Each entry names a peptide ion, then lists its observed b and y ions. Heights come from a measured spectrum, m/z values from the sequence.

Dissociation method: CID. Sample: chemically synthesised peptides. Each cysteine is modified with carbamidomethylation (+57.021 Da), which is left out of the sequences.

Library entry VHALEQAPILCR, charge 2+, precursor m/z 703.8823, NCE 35
237.135; 270 [b(2)+]
308.172; 300 [b(3)+]
335.150; 90 [y(2)+]
421.256; 120 [b(4)+]
448.234; 110 [y(3)+]
550.298; 290 [b(5)+]
561.318; 30 [y(4)+]
585.819; 140 [y(10)++]
654.348; 320 [y(11)++]
658.370; 789 [y(5)+]
678.357; 330 [b(6)+]
729.408; 430 [y(6)+]
749.394; 559 [b(7)+]
846.447; 20 [b(8)+]
857.466; 490 [y(7)+]
959.531; 80 [b(9)+]
986.509; 579 [y(8)+]
1072.615; 100 [b(10)+]
1099.593; 490 [y(9)+]
1170.630; 999 [y(10)+]
1232.646; 130 [b(11)+]

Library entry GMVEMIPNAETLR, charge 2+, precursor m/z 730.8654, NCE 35
288.203; 10 [y(2)+]
389.251; 20 [y(3)+]
417.180; 30 [b(4)+]
518.293; 30 [y(4)+]
548.221; 100 [b(5)+]
636.834; 90 [y(11)++]
661.305; 579 [b(6)+]
703.373; 20 [y(6)+]
758.358; 20 [b(7)+]
800.426; 999 [y(7)+]
913.510; 150 [y(8)+]
943.438; 20 [b(9)+]
1044.551; 60 [y(9)+]
1072.480; 20 [b(10)+]
1173.593; 40 [y(10)+]

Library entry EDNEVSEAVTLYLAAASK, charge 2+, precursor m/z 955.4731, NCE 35
305.182; 30 [y(3)+]
359.120; 20 [b(3)+]
376.219; 50 [y(4)+]
447.256; 20 [y(5)+]
469.271; 10 [y(9)++]
488.162; 70 [b(4)+]
560.340; 110 [y(6)+]
587.231; 80 [b(5)+]
618.845; 80 [y(12)++]
674.263; 60 [b(6)+]
711.896; 30 [y(14)++]
723.404; 250 [y(7)+]
776.417; 30 [y(15)++]
803.305; 70 [b(7)+]
833.438; 70 [y(16)++]
836.488; 130 [y(8)+]
874.342; 70 [b(8)+]
890.952; 70 [y(17)++]
937.535; 999 [y(9)+]
973.411; 80 [b(9)+]
1036.604; 380 [y(10)+]
1074.459; 20 [b(10)+]
1107.641; 669 [y(11)+]
1187.543; 90 [b(11)+]
1236.683; 340 [y(12)+]
1323.715; 779 [y(13)+]
1350.606; 80 [b(12)+]
1422.784; 300 [y(14)+]
1463.690; 50 [b(13)+]
1534.727; 80 [b(14)+]
1551.826; 30 [y(15)+]
1605.764; 50 [b(15)+]
1676.801; 30 [b(16)+]

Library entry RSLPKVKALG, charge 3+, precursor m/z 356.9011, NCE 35
122.574; 62 [b(2)++]
189.123; 125 [y(2)+]
227.642; 162 [b(4)++]
244.140; 437 [b(2)+]
260.160; 25 [y(3)+]
291.690; 175 [b(5)++]
308.213; 37 [y(6)++]
341.224; 574 [b(6)++]
357.224; 25 [b(3)+]
388.255; 287 [y(4)+]
405.271; 262 [b(7)++]
413.281; 87 [y(8)++]
440.790; 412 [b(8)++]
454.277; 150 [b(4)+]
456.797; 500 [y(9)++]
487.324; 999 [y(5)+]
497.332; 399 [b(9)++]
582.372; 175 [b(5)+]
615.419; 137 [y(6)+]
681.441; 37 [b(6)+]
712.472; 25 [y(7)+]

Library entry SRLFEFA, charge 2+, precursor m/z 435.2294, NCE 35
237.123; 450 [y(2)+]
244.140; 50 [b(2)+]
252.650; 20 [b(4)++]
317.171; 20 [b(5)++]
357.224; 50 [b(3)+]
366.166; 80 [y(3)+]
390.706; 999 [b(6)++]
391.713; 20 [y(6)++]
504.293; 210 [b(4)+]
513.234; 30 [y(4)+]
626.318; 70 [y(5)+]
633.336; 689 [b(5)+]
780.404; 509 [b(6)+]
782.420; 10 [y(6)+]

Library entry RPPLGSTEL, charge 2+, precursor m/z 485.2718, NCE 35
254.161; 80 [b(2)+]
261.145; 50 [y(2)+]
355.203; 40 [b(7)++]
362.192; 60 [y(3)+]
419.725; 999 [b(8)++]
449.224; 40 [y(4)+]
506.246; 40 [y(5)+]
521.319; 50 [b(5)+]
608.352; 100 [b(6)+]
709.399; 280 [b(7)+]
716.383; 70 [y(7)+]
838.442; 330 [b(8)+]

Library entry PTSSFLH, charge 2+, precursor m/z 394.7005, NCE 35
156.077; 899 [y(1)+]
199.108; 330 [b(2)+]
269.161; 70 [y(2)+]
286.140; 60 [b(3)+]
295.650; 20 [y(5)++]
346.174; 190 [y(6)++]
373.172; 240 [b(4)+]
416.229; 120 [y(3)+]
503.261; 120 [y(4)+]
520.240; 80 [b(5)+]
590.293; 999 [y(5)+]
633.324; 300 [b(6)+]
691.341; 350 [y(6)+]

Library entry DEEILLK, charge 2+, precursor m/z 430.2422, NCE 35
147.113; 70 [y(1)+]
245.077; 380 [b(2)+]
260.197; 130 [y(2)+]
373.281; 200 [y(3)+]
374.119; 150 [b(3)+]
486.365; 200 [y(4)+]
487.203; 120 [b(4)+]
600.288; 90 [b(5)+]
615.408; 999 [y(5)+]
713.372; 110 [b(6)+]

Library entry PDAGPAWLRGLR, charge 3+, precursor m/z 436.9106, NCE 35
175.119; 10 [y(1)+]
213.087; 180 [b(2)+]
284.124; 60 [b(3)+]
341.146; 20 [b(4)+]
484.793; 220 [y(8)++]
513.304; 350 [y(9)++]
548.822; 889 [y(10)++]
606.336; 999 [y(11)++]

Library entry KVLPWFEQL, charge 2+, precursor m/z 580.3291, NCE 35
228.171; 20 [b(2)+]
260.160; 30 [y(2)+]
312.697; 30 [b(5)++]
341.255; 659 [b(3)+]
389.203; 60 [y(3)+]
438.307; 10 [b(4)+]
450.753; 30 [b(7)++]
514.782; 619 [b(8)++]
536.271; 200 [y(4)+]
624.387; 70 [b(5)+]
722.351; 20 [y(5)+]
771.455; 140 [b(6)+]
819.404; 999 [y(6)+]
900.498; 80 [b(7)+]
932.488; 30 [y(7)+]
1028.556; 100 [b(8)+]

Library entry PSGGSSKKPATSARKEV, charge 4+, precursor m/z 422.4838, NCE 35
185.092; 30 [b(2)+]
320.182; 40 [y(9)+++]
345.201; 30 [y(6)++]
362.880; 70 [y(10)+++]
365.198; 100 [b(8)++]
375.224; 10 [y(3)+]
386.167; 10 [b(5)+]
395.725; 10 [y(7)++]
405.579; 10 [y(11)+++]
413.725; 90 [b(9)++]
431.243; 10 [y(8)++]
438.237; 10 [b(14)+++]
463.600; 20 [y(13)+++]
479.769; 500 [y(9)++]
480.935; 120 [b(15)+++]
482.607; 30 [y(14)+++]
501.614; 500 [y(15)+++]
530.625; 999 [y(16)+++]
531.325; 779 [y(4)+]
543.817; 90 [y(10)++]
601.294; 50 [b(7)+]
602.362; 30 [y(5)+]
607.864; 10 [y(11)++]
689.394; 20 [y(6)+]
729.389; 10 [b(8)+]
790.442; 20 [y(7)+]

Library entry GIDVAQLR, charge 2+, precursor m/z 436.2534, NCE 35
171.113; 240 [b(2)+]
175.119; 100 [y(1)+]
286.140; 310 [b(3)+]
288.203; 170 [y(2)+]
351.201; 70 [y(6)++]
385.208; 420 [b(4)+]
407.743; 190 [y(7)++]
416.262; 340 [y(3)+]
456.245; 180 [b(5)+]
487.299; 929 [y(4)+]
584.304; 90 [b(6)+]
586.367; 300 [y(5)+]
697.388; 90 [b(7)+]
701.394; 999 [y(6)+]

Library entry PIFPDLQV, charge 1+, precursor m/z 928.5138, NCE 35
358.213; 80 [b(3)+]
359.229; 30 [y(3)+]
455.265; 40 [b(4)+]
570.292; 200 [b(5)+]
571.309; 999 [y(5)+]
683.376; 589 [b(6)+]
718.377; 729 [y(6)+]
811.435; 779 [b(7)+]

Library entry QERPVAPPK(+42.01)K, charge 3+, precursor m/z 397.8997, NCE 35
147.113; 20 [y(1)+]
256.135; 859 [b(4)++]
258.108; 10 [b(2)+]
291.684; 100 [y(5)++]
305.669; 40 [b(5)++]
341.188; 220 [b(6)++]
389.714; 70 [b(7)++]
414.210; 310 [b(3)+]
467.795; 110 [y(8)++]
511.262; 999 [b(4)+]
523.293; 70 [b(9)++]
532.317; 70 [y(9)++]
582.361; 110 [y(5)+]
610.331; 40 [b(5)+]
681.429; 110 [y(6)+]